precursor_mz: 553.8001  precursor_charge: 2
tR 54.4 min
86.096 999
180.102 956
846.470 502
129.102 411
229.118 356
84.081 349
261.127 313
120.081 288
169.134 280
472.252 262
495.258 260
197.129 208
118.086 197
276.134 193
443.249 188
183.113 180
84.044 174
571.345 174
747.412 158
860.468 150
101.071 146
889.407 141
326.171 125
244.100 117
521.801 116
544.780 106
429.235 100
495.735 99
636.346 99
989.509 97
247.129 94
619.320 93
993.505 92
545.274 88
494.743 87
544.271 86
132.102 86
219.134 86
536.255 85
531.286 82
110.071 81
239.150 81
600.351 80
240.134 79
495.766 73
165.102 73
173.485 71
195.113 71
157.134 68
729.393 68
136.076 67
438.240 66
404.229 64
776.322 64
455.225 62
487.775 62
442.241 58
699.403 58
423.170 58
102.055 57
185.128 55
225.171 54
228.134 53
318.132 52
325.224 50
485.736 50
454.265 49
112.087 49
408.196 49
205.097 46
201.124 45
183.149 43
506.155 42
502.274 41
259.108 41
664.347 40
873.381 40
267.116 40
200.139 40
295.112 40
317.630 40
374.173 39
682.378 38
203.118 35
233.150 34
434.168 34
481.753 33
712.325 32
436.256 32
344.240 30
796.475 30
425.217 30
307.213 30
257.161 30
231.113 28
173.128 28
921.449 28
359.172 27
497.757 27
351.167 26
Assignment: IM(ox)FQKPVEV - 99%
Modified residues: oxidation on M2
Molecular formula: C51H83N11O14S
Error: +1.3 ppm
Bond coverage: 7 of 8
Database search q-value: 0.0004
From protein: Acyl-coenzyme A thioesterase 9, mitochondrial (ACOT9, Q9Y305)
Protein positions: 343-351
Organism: Homo sapiens
Order not shown by the fragments: P6-V7
Explained peaks: 86.096 (L/I immonium), 846.470 (y7), 229.118 (y2-H2O), 84.081 (K-NH3 immonium), 261.127 (b2), 120.081 (F immonium), 472.252 (b4-CH4SO), 495.258 (b8++), 197.129 (b2-CH4SO), 118.086 (y1), 443.249 (y4), 84.044 (E-H2O immonium), 571.345 (y5), 860.468 (b7), 101.071 (Q immonium), 326.171 (int(PVE)), 521.801 (precursor-CH4SO++), 989.509 (b8), 247.129 (y2), 993.505 (y8), 536.255 (b4), 600.351 (b5-CH4SO), 404.229 (int(FQK)), 699.403 (y6), 423.170 (int(M(ox)FQ)), 102.055 (E immonium), 325.224 (int(KPV)), 454.265 (int(KPVE)), 408.196 (b3), 664.347 (b5), 682.378 (y6-NH3), 796.475 (b7-CH4SO)

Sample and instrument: This sample is of Homo sapiens origin. The sample: run type: fraction series; strain: SK-N-MC expressing HLA-A*02:01; material: cells; health: Ewing sarcoma; treatment: interferon gamma; dose: 100 IU/mL; time: 24 h; extract: HLA class I peptides (bb7.2 immunoprecipitation); fraction: 10. Digestion enzyme: none used. The peptide ions were fragmented by HCD; the mass spectrometer was Orbitrap Fusion.